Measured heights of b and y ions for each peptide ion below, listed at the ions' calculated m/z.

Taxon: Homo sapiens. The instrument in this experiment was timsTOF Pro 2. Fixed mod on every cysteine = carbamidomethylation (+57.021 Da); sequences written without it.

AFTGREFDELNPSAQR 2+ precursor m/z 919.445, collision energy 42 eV
558.2994 (67) = y5 | 785.4265 (100) = y7 | 809.3940 (52) = b7 | 914.4690 (59) = y8 | 924.4210 (41) = b8
1053.4636 (68) = b9 | 1176.5643 (78) = y10

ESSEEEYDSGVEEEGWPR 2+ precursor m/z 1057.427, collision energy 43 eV
562.1991 (64) = b5 | 644.3151 (71) = y5 | 773.3577 (50) = y6 | 969.3320 (100) = b8 | 1423.6124 (26) = y12
1552.6550 (7) = y13

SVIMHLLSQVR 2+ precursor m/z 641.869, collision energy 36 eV
274.1874 (24) = y2 | 431.2323 (41) = b4 | 489.2780 (54) = y4 | 568.2912 (47) = b5 | 602.3621 (33) = y5
681.3752 (55) = b6 | 715.4461 (100) = y6 | 852.5050 (53) = y7 | 983.5455 (39) = y8 | 1009.5499 (34) = b9
1096.6295 (57) = y9 | 1108.6183 (24) = b10

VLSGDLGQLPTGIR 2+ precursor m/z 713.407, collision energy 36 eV
213.1598 (36) = b2 | 300.1918 (66) = b3 | 472.2402 (94) = b5 | 543.3250 (49) = y5 | 585.3243 (60) = b6
642.3457 (40) = b7 | 656.4090 (58) = y6 | 770.4043 (53) = b8 | 784.4676 (77) = y7 | 841.4890 (100) = y8
883.4883 (54) = b9 | 954.5731 (26) = y9 | 1069.6000 (43) = y10 | 1126.6215 (64) = y11 | 1138.6102 (34) = b12
1213.6536 (49) = y12 | 1326.7375 (43) = y13

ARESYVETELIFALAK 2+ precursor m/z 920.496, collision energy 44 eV
218.1499 (32) = y2 | 444.2201 (58) = b4 | 607.2834 (38) = b5 | 662.4236 (35) = y6 | 706.3519 (79) = b6
936.4421 (76) = b8 | 1005.5979 (47) = y9 | 1065.4847 (26) = b9 | 1291.6528 (27) = b11 | 1438.7213 (100) = b12
1509.7584 (45) = b13